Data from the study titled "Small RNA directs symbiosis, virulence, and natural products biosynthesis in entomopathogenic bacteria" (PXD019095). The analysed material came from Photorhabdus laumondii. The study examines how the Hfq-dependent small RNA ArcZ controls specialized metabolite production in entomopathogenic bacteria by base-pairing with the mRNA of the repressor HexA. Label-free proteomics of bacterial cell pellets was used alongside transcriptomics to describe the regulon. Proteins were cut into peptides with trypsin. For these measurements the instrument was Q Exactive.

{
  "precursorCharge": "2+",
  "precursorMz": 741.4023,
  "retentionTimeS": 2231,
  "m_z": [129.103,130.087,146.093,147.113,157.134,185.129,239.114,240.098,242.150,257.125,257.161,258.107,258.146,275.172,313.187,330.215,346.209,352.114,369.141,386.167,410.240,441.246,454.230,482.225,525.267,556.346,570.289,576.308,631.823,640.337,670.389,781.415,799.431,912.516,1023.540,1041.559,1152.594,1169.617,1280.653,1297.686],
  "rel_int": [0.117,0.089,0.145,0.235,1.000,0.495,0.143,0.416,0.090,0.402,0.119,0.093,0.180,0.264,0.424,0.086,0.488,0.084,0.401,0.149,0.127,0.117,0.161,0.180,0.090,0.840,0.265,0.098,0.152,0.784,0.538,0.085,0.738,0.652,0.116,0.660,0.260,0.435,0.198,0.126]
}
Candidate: AIQQEIENPLAQK
Probability: 0.99
Modified residues: none
Cleavages seen: 10 of 12
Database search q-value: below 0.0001
Protein: Chaperone protein ClpB (clpB, Q7N788)
Residues: 820-832
Protein's organism: Photorhabdus laumondii
Residues the ladder does not order: A1-I2, P9-L10
Fragment matches: 147.11 y1, 275.17 y2, 346.21 y3, 556.35 y5, 670.39 y6, 799.43 y7, 912.52 y8, 1041.56 y9, 1169.62 y10, 1297.69 y11, 185.13 b2, 313.19 b3, 441.25 b4, 570.29 b5, 129.10 y1-H2O, 130.09 y1-NH3, 257.16 y2-H2O, 258.15 y2-NH3, 781.42 y7-H2O, 1152.59 y10-NH3, 576.31 y10-H2O²⁺, 1280.65 y11-NH3, 640.34 y11-H2O²⁺, 157.13 a2, 240.10 int. QE-H2O, 242.15 int. IQ, 257.13 int. QQ, 258.11 int. QE, 386.17 int. QQE, 410.24 int. PLAQ, 454.23 int. IENP